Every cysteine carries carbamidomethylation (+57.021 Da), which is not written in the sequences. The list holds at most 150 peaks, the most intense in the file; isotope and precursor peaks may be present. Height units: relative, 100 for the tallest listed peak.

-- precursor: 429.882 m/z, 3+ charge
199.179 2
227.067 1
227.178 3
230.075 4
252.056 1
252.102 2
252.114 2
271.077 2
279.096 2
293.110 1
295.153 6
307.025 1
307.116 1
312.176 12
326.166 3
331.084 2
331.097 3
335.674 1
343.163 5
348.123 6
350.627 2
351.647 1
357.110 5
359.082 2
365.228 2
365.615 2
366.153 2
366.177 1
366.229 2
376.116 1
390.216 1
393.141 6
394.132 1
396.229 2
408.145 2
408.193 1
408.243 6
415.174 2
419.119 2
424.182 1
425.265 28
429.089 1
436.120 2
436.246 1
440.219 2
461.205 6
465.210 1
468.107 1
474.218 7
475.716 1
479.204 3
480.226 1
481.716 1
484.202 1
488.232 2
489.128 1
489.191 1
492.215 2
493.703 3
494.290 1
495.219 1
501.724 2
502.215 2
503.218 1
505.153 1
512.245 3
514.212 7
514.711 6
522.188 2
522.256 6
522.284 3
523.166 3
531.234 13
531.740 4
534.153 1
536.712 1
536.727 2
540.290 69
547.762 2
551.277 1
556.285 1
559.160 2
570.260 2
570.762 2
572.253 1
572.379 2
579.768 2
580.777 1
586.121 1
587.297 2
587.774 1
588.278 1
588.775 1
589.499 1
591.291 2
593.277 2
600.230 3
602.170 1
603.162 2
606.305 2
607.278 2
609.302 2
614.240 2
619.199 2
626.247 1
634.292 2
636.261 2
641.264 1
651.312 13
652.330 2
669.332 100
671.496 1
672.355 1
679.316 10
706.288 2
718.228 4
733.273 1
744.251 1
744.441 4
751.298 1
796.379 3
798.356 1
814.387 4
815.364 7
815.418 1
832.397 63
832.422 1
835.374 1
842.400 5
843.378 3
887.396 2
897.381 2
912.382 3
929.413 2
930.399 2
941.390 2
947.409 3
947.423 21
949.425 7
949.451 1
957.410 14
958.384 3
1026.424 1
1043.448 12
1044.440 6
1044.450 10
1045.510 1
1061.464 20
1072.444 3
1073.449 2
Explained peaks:
- 312.176: y2
- 425.265: y3
- 540.290: y4
- 669.332: y5
- 832.397: y6
- 947.423: y7
- 474.218: y7++
- 1061.464: y8
- 531.234: y8++
- 587.774: y9++
- 227.178: b2
- 295.153: y2-NH3
- 408.243: y3-NH3
- 522.284: y4-H2O
- 651.312: y5-H2O
- 326.166: y5-H2O++
- 814.387: y6-H2O
- 815.364: y6-NH3
- 408.193: y6-NH3++
- 929.413: y7-H2O
- 930.399: y7-NH3
- 465.210: y7-H2O++
- 1043.448: y8-H2O
- 199.179: a2
- 279.096: int(DY)
- 343.163: int(LND)
- 366.177: int(DLH)
- 393.141: int(NDY)
- 495.219: int(EDLH)
- 523.166: int(DYED)
- 531.740: y8++ isotope
- 588.278: y9++ isotope
- 588.775: y9++ 2nd isotope
- 1044.450: y8-H2O isotope
Assignment: LLNDYEDLHR (99%)
Mods: none
Bonds covered: 8 of 9
Observed mass: 1286.624 Da
Order not shown by the fragments: H9-R10

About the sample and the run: Material from Adineta vaga was analysed. Conditions of this sample: material: whole animal soluble protein extract. The digesting enzyme was trypsin. Acquisition was done on timsTOF Pro.